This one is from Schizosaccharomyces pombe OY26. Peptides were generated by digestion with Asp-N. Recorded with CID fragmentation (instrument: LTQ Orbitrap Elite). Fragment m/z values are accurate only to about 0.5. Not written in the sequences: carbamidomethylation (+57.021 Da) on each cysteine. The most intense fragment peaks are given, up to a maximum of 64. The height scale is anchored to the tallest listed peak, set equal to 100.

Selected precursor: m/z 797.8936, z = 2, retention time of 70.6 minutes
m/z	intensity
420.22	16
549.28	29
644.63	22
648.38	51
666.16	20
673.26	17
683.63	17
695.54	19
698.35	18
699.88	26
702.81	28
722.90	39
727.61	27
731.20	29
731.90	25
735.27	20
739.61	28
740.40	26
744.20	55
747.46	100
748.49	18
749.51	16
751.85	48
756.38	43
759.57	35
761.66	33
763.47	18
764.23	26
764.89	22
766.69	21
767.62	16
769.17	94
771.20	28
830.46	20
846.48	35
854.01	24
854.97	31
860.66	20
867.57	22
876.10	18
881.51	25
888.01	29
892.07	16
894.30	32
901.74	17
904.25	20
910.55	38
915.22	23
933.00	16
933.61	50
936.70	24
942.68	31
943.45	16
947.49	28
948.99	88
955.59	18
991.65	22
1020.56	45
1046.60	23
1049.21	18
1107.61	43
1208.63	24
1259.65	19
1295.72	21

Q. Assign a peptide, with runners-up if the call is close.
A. DLASTSSSVVVESGEK
P(correct): 99%

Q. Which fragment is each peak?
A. 420.22 is y4; 549.28 is y5; 648.38 is y6; 747.46 is y7; 748.49 is y7 13C; 830.46 is b9-H2O; 846.48 is y8; 933.61 is y9; 947.49 is b10; 1020.56 is y10; 1046.60 is b11; 1107.61 is y11; 1208.63 is y12; 1295.72 is y13

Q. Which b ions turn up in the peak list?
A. b10 and b11.

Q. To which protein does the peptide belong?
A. ADP-ribosylation factor GTPase-activating protein glo3 (glo3, Q10367), residues 179 to 194.